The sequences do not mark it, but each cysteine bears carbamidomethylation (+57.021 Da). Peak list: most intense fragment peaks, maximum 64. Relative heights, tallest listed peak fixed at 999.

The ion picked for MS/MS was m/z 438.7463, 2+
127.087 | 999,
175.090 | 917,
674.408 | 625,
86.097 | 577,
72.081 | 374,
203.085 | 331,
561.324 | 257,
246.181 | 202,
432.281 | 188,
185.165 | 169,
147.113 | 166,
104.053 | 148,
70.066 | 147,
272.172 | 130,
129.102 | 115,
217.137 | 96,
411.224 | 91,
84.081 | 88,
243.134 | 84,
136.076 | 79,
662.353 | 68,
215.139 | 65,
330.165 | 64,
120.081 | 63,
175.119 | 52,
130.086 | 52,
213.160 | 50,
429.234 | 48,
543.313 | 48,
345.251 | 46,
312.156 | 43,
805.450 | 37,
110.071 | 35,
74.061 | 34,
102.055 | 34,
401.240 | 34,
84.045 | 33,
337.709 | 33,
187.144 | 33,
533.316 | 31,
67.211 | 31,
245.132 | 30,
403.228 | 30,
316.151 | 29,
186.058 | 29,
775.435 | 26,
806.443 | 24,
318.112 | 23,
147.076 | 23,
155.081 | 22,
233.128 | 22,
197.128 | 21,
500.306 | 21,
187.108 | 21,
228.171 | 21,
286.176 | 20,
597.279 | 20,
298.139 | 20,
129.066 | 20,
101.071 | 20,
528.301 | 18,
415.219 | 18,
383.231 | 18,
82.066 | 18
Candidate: AMLESVVK [0.99]
Molecular formula: C38H69N9O12S; Calculated monoisotopic mass: 875.4786 Da; Share of listed intensity explained: 67%; Neutral mass: 875.478 Da
Fragment assignments:
127.087 | 999 [none],
175.090 | 917 [a2],
674.408 | 625 [y6],
86.097 | 577 [immonium L/I],
72.081 | 374 [immonium V],
203.085 | 331 [b2],
561.324 | 257 [y5],
246.181 | 202 [y2],
432.281 | 188 [y4],
185.165 | 169 [none],
147.113 | 166 [y1],
104.053 | 148 [immonium M],
70.066 | 147 [none],
272.172 | 130 [none],
129.102 | 115 [y1-H2O],
217.137 | 96 [internal ML-CO],
411.224 | 91 [none],
84.081 | 88 [immonium K-NH3],
243.134 | 84 [internal LE],
136.076 | 79 [none],
662.353 | 68 [none],
215.139 | 65 [internal LE-CO],
330.165 | 64 [internal LES],
120.081 | 63 [none],
175.119 | 52 [none],
130.086 | 52 [y1-NH3],
213.160 | 50 [none],
429.234 | 48 [internal LESV],
543.313 | 48 [y5-H2O],
345.251 | 46 [y3],
312.156 | 43 [internal LES-H2O],
805.450 | 37 [y7],
110.071 | 35 [none],
74.061 | 34 [none],
102.055 | 34 [immonium E],
401.240 | 34 [none],
84.045 | 33 [immonium E-H2O],
337.709 | 33 [y6++],
187.144 | 33 [none],
533.316 | 31 [none],
67.211 | 31 [none],
245.132 | 30 [internal ML],
403.228 | 30 [y7++],
316.151 | 29 [internal ESV],
186.058 | 29 [none],
775.435 | 26 [none],
806.443 | 24 [none],
318.112 | 23 [none],
147.076 | 23 [none],
155.081 | 22 [none],
233.128 | 22 [none],
197.128 | 21 [none],
500.306 | 21 [none],
187.108 | 21 [internal SV],
228.171 | 21 [y2-H2O],
286.176 | 20 [internal SVV],
597.279 | 20 [none],
298.139 | 20 [internal ESV-H2O],
129.066 | 20 [none],
101.071 | 20 [none],
528.301 | 18 [none],
415.219 | 18 [internal ESVV],
383.231 | 18 [none],
82.066 | 18 [none]

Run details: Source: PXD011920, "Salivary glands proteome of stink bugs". The sample: material: salivary glands (mature females); extract: soluble protein, trypsin digest. The protein sample was treated with trypsin for digestion. Instrument = Q Exactive Plus.